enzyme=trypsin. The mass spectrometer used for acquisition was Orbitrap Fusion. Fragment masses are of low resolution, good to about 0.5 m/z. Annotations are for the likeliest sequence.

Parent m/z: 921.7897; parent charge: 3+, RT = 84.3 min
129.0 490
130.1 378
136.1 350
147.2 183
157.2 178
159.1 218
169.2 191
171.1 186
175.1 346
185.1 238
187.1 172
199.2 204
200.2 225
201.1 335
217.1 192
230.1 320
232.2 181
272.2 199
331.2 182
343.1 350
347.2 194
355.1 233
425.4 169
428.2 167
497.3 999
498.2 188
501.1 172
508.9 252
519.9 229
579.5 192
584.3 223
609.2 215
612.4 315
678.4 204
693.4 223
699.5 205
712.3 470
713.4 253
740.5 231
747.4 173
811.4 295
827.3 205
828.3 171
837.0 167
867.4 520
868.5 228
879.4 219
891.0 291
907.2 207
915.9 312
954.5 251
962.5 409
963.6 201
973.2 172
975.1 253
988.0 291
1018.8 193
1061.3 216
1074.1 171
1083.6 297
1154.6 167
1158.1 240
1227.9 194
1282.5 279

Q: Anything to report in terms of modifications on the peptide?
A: Nope.

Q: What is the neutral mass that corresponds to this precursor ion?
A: Neutral mass = 3 × (m/z − 1.00728) = 2762.347 Da.

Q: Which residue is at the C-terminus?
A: Residue: arginine (R).

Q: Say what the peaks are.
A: y1 (175.1), y2 (272.2), y4 (497.3), y5 (612.4), y8 (867.4), y9 (954.5), y10 (1083.6), y11 (1154.6), y13 (1282.5), b9 (712.3), b10 (811.4), a2 (129.0), b2 or y1-H2O (157.2), y3²⁺ or b5²⁺ (201.1), precursor-H2O³⁺ (915.9), y4 M+1 (498.2), b9 M+1 (713.4), y8 M+1 (868.5)

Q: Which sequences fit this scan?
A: VGGADAAVAVVGAAEGSVGAAESPASDPQPR (99%)

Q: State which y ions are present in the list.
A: y1, y2, y4, y5, y8, y9, y10, y11 and y13.

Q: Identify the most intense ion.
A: m/z 497.3: y4, the last 4 residues (PQPR), charge 1+.

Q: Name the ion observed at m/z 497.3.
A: Peak m/z 497.3 -> y4: the last 4 residues (PQPR), charge 1+.

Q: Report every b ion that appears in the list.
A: b9 and b10.